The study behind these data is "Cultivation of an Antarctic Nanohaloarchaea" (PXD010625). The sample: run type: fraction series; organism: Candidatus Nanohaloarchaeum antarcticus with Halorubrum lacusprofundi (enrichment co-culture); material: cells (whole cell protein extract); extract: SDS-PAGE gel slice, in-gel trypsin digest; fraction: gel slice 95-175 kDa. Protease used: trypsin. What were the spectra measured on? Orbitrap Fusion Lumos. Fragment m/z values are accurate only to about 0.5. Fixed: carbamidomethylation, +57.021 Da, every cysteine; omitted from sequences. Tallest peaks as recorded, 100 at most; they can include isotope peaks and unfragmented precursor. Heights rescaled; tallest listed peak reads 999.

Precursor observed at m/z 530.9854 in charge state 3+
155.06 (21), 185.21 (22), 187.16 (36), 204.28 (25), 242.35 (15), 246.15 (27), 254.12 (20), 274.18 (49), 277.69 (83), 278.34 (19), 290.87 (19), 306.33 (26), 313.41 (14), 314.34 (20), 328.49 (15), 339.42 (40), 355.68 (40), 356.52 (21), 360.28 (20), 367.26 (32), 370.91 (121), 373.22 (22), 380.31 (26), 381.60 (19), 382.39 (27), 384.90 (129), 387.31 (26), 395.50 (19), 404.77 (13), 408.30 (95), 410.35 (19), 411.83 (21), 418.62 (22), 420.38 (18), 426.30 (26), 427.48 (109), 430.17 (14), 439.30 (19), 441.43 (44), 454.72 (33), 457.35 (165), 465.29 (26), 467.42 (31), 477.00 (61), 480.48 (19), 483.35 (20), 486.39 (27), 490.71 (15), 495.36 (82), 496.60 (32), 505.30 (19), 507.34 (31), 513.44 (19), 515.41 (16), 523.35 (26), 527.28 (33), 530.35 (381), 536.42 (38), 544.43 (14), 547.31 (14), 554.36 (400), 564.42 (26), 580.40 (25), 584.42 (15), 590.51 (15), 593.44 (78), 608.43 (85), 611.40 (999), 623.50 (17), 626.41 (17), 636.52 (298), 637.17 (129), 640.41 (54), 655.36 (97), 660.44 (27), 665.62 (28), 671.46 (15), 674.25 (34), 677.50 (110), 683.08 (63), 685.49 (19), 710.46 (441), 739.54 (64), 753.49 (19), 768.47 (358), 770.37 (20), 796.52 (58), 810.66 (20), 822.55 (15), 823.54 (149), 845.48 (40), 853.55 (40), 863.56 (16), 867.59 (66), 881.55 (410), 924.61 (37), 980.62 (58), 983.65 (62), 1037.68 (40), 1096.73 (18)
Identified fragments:
y2 204.28
y4 360.28
y5 457.35
y6 554.36
y6²⁺ 277.69
y7 611.40
y8 710.46
y8²⁺ 355.68
y9 823.54
y10 983.65
y15²⁺ 739.54
b5 495.36
b6 608.43
b7 768.47
b7²⁺ 384.90
b8 881.55
b8²⁺ 441.43
b9 980.62
b10 1037.68
y2-NH3 187.16
Best match: IKGPVLCLVGPPGVGK
P(correct): 0.99
PTMs: only the fixed ones; Calculated monoisotopic mass: 1589.9327 Da; Error: +1.0 ppm; Matched intensity: 53%; Order taken from the database: K2-V5, G13-V14, G15-K16